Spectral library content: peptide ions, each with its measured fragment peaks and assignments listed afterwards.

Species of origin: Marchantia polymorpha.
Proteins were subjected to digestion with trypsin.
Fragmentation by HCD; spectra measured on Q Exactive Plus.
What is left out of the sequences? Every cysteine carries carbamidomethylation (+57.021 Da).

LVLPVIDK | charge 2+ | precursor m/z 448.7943
- 104.053 -> 16
- 110.072 -> 12
- 120.081 -> 14
- 129.102 -> 23 y1-18
- 130.086 -> 9 y1-17
- 136.075 -> 10
- 145.060 -> 7
- 147.113 -> 17 y1
- 159.091 -> 5
- 169.133 -> 6 internal PV-28
- 173.128 -> 7
- 175.118 -> 7
- 183.149 -> 6 internal LP-28
- 185.164 -> 100 a2
- 197.128 -> 17 internal PV
- 210.087 -> 5
- 211.143 -> 7 internal LP
- 213.159 -> 73 b2
- 217.136 -> 5
- 262.139 -> 12 y2
- 286.175 -> 17 y5^2
- 310.211 -> 20 internal VLP
- 342.717 -> 8 y6^2
- 360.027 -> 5
- 361.026 -> 12
- 362.026 -> 23
- 375.222 -> 23 y3
- 414.204 -> 12
- 423.293 -> 6 b4
- 425.240 -> 15 internal PVID
- 463.740 -> 5
- 474.290 -> 9 y4
- 538.321 -> 8
- 557.305 -> 5
- 571.344 -> 76 y5
- 666.417 -> 4 y6-18
- 684.427 -> 68 y6
- 690.342 -> 11
- 783.501 -> 11 y7
- 827.400 -> 7
P(correct): 99%

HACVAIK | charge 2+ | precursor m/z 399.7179
- 102.055 -> 6
- 110.071 -> 100 immonium H
- 112.087 -> 7
- 129.102 -> 72 y1-18
- 130.086 -> 55 y1-17
- 136.076 -> 4
- 138.066 -> 5
- 147.113 -> 77 y1
- 158.092 -> 9
- 166.060 -> 5
- 175.015 -> 7
- 175.119 -> 30
- 181.108 -> 14 a2
- 209.103 -> 35 b2
- 220.607 -> 24
- 225.086 -> 5
- 232.075 -> 5 internal AC
- 234.603 -> 4 b4^2
- 237.133 -> 4
- 255.144 -> 5
- 260.112 -> 8
- 260.196 -> 17 y2
- 270.123 -> 8 b5^2
- 331.142 -> 17 internal ACV
- 331.232 -> 5 y3
- 349.694 -> 10
- 351.124 -> 5 b3-18
- 369.133 -> 10 b3
- 377.192 -> 6
- 395.201 -> 4
- 402.180 -> 14 internal ACVA
- 440.207 -> 5 a4
- 468.202 -> 32 b4
- 511.243 -> 10 a5
- 539.239 -> 73 b5
- 561.320 -> 5
- 590.334 -> 10 y5
- 624.326 -> 9 a6
- 652.324 -> 12 b6
- 661.367 -> 28 y6
P(correct): 99%

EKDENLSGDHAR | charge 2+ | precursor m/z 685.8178
- 108.564 -> 12
- 110.072 -> 12 immonium H
- 129.102 -> 91
- 141.258 -> 11
- 175.118 -> 31 y1
- 223.511 -> 13
- 240.134 -> 49 b2-18
- 247.970 -> 11
- 355.067 -> 12
- 355.161 -> 28 b3-18
- 356.071 -> 22
- 357.067 -> 13
- 359.029 -> 22
- 360.028 -> 17
- 373.168 -> 13 b3
- 383.214 -> 60 y3
- 430.088 -> 19
- 464.285 -> 19
- 498.242 -> 13 y4
- 555.261 -> 20 y5
- 572.249 -> 25
- 642.295 -> 93 y6
- 653.334 -> 19
- 668.290 -> 18
- 676.810 -> 100 precursor-18^2
- 755.378 -> 31 y7
- 869.415 -> 30 y8
- 911.525 -> 12
- 988.413 -> 15 b9
- 998.463 -> 30 y9
- 1113.502 -> 59 y10
P(correct): 99%

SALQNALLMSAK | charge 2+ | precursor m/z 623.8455
- 101.071 -> 19 immonium Q
- 120.081 -> 28
- 129.102 -> 22 y1-18
- 131.081 -> 35 a2
- 131.118 -> 19
- 136.075 -> 41
- 147.112 -> 23 y1
- 159.076 -> 53 b2
- 175.119 -> 27
- 215.138 -> 52
- 235.143 -> 13
- 242.149 -> 42 internal LQ
- 243.133 -> 38
- 258.144 -> 13
- 272.159 -> 23 b3
- 289.185 -> 12
- 300.154 -> 20
- 305.181 -> 30 y3
- 432.257 -> 13
- 436.221 -> 36 y4
- 479.264 -> 24 y9-18^2
- 545.339 -> 13
- 549.305 -> 40 y5
- 607.380 -> 15
- 662.389 -> 35 y6
- 674.381 -> 18
- 675.385 -> 23
- 733.426 -> 36 y7
- 761.396 -> 13
- 788.469 -> 13
- 847.468 -> 100 y8
- 874.490 -> 17
- 875.496 -> 42
- 958.499 -> 30 y9-17
- 975.526 -> 42 y9
- 985.543 -> 19
- 1002.555 -> 18
- 1003.560 -> 72
- 1088.617 -> 15 y10
- 1132.603 -> 23
P(correct): 99%

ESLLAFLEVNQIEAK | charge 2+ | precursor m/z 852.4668
- 102.055 -> 10 a1
- 120.081 -> 29 immonium F
- 129.102 -> 18 y1-18
- 136.075 -> 18
- 147.112 -> 14 y1
- 175.118 -> 9
- 185.128 -> 9 internal LA
- 199.070 -> 19 b2-18
- 201.122 -> 10 y2-17
- 217.081 -> 14 b2
- 218.149 -> 16 y2
- 219.112 -> 9 internal AF
- 227.174 -> 9 internal LL
- 312.154 -> 69 b3-18
- 314.206 -> 13 internal SLL
- 329.180 -> 14 y3-18
- 330.165 -> 47 b3
- 347.191 -> 18 y3
- 367.234 -> 13
- 383.190 -> 10
- 385.244 -> 10 internal SLLA
- 397.244 -> 13
- 401.203 -> 12
- 425.239 -> 22 b4-18
- 443.248 -> 16 b4
- 460.274 -> 15 y4
- 496.273 -> 25 b5-18
- 514.293 -> 14
- 584.300 -> 10
- 643.342 -> 15 b6-18
- 661.351 -> 9 b6
- 702.376 -> 33 y6
- 758.885 -> 9
- 801.448 -> 31 y7
- 930.485 -> 65 y8
- 1043.569 -> 75 y9
- 1044.557 -> 17
- 1190.636 -> 100 y10
- 1261.674 -> 88 y11
- 1374.745 -> 11 y12
P(correct): 99%

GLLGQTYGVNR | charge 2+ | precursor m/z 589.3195
- 101.071 -> 15 immonium Q
- 110.071 -> 14
- 120.081 -> 16
- 129.102 -> 79
- 130.086 -> 12
- 136.075 -> 18 immonium Y
- 141.102 -> 12
- 143.117 -> 44 a2
- 147.113 -> 18
- 171.112 -> 45 b2
- 173.128 -> 6
- 175.118 -> 25 y1
- 186.087 -> 9 internal GQ
- 186.123 -> 8 internal VN-28
- 201.123 -> 16
- 214.118 -> 7 internal VN
- 228.133 -> 6
- 239.175 -> 6
- 246.180 -> 19
- 272.174 -> 14
- 284.195 -> 11 b3
- 288.202 -> 45
- 289.161 -> 11 y2
- 299.170 -> 11 internal LGQ
- 410.207 -> 10 y7-18^2
- 412.216 -> 8
- 445.251 -> 26 y4
- 495.754 -> 7 y9-17^2
- 608.313 -> 34 y5
- 705.353 -> 7
- 709.360 -> 59 y6
- 730.387 -> 11
- 749.368 -> 11
- 829.450 -> 6
- 837.420 -> 19 y7
- 860.402 -> 7
- 877.411 -> 12 y8-17
- 878.417 -> 24
- 894.439 -> 100 y8
- 1007.527 -> 22 y9
P(correct): 99%